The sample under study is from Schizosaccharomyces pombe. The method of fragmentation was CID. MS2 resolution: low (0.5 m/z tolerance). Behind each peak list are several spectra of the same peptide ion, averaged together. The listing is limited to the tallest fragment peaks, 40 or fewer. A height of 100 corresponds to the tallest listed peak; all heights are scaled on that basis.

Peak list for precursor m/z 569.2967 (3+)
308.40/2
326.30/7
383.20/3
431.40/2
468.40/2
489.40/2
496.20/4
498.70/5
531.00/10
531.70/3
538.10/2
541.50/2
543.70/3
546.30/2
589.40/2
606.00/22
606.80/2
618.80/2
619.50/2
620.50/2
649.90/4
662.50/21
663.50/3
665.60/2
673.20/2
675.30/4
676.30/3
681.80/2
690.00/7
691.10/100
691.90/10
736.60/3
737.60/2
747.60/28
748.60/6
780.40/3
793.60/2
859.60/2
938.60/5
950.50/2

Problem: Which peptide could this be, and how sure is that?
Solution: DPLGLSTYAIEDARGK (very strong, 99%)

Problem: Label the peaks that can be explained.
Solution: 691.10 y13++, 747.60 y14++, 606.00 y11++, 662.50 y12++, 531.00 y15+++, 326.30 b3, 496.20 b5, 675.30 y6, 780.40 b15++, 383.20 b4, 431.40 y4, 859.60 y8